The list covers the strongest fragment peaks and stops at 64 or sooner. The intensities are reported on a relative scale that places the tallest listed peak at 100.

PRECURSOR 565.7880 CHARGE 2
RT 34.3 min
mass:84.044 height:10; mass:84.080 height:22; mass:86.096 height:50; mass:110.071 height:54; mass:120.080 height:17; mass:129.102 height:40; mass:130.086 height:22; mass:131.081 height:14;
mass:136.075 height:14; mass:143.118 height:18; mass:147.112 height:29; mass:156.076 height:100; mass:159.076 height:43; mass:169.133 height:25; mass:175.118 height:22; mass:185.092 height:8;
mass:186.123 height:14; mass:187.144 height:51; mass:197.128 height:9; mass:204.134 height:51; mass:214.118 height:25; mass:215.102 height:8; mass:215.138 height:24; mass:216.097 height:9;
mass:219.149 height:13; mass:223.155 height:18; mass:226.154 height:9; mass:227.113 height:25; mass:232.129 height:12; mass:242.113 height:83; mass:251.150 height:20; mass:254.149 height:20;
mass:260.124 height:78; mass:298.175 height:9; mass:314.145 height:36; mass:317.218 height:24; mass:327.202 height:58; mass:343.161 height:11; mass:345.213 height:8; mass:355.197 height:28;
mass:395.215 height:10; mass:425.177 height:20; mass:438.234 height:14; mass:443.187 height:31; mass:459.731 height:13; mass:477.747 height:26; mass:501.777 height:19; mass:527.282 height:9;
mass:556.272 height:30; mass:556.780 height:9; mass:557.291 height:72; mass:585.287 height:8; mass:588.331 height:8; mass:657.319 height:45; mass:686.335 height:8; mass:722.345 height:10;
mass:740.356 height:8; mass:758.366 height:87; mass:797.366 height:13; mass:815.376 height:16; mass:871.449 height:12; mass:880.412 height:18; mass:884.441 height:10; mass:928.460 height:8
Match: TGTITTIESAH
Confidence: near certain, 99%
Lower-ranked matches: n/a
Modified residues: none
Elemental formula: C47H79N13O19
Precursor mass error: -0.1 ppm
Explained intensity: 58%
Stretches of unproven order: T1-G2
Annotation: 156.076 -> y1, 758.366 -> y7, 242.113 -> b3-H2O, 260.124 -> b3, 557.291 -> b6-H2O, 110.071 -> H immonium, 187.144 -> internal-TI-CO, 86.096 -> L/I immonium, 657.319 -> y6, 159.076 -> b2, 314.145 -> y3, 443.187 -> y4, 556.272 -> y5, 355.197 -> b4-H2O, 477.747 -> y9-H2O++, 227.113 -> y2, 215.138 -> internal-TI, 425.177 -> y4-H2O, 131.081 -> a2, 871.449 -> y8, 232.129 -> a3, 84.044 -> E-H2O immonium, 197.128 -> internal-TI-H2O, 556.780 -> prec-H2O++, 740.356 -> y7-H2O

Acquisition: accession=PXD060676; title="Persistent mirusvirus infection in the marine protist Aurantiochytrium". The sample: organism: Aurantiochytrium limacinum; strain: ATCC MYA-1381. Protease: trypsin. Instrument used: Orbitrap Fusion Lumos. Fragmentation used: HCD.